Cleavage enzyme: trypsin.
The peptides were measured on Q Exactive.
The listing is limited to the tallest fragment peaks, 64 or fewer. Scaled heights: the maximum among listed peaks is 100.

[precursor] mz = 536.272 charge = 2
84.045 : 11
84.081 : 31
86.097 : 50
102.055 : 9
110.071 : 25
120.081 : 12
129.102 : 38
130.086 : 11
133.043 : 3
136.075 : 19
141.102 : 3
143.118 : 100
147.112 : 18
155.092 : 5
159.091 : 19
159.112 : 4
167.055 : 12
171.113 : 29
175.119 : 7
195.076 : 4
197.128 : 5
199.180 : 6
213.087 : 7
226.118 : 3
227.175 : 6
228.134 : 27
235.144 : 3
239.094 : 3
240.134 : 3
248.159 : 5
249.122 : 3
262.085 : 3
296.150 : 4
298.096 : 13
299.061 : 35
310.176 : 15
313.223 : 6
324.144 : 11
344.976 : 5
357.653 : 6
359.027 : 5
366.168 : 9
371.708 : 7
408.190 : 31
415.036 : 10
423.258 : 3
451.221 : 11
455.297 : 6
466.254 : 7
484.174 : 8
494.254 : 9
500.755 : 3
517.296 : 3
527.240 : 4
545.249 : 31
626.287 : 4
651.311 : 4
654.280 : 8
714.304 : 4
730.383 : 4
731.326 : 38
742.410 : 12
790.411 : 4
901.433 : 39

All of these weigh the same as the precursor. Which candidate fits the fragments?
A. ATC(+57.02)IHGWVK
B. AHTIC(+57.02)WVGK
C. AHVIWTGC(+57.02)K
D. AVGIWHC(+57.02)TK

D, that is, AVGIWHC(+57.02)TK. b and y ion matches: 2 for A, 2 for B, 2 for C and 11 for D.

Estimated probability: 99%
Peaks accounted for:
  143.118 a2
  86.097 L/I immonium
  901.433 y7
  731.326 y5
  129.102 y1-H2O
  84.081 K-NH3 immonium
  408.190 y3
  545.249 y4
  171.113 b2
  228.134 b3
  110.071 H immonium
  159.091 W immonium
  147.112 y1
  298.096 int(HC(+57.02))
  451.221 y7²⁺
  324.144 int(WH)
  130.086 y1-NH3
  494.254 int(GIWH)
  366.168 y5²⁺
  484.174 int(WHC(+57.02))
  357.653 y5-NH3²⁺
  248.159 y2
  296.150 int(WH-CO)
  714.304 y5-NH3
  527.240 y4-H2O
  500.755 y8²⁺
  262.085 int(C(+57.02)T)
  133.043 C(cam) immonium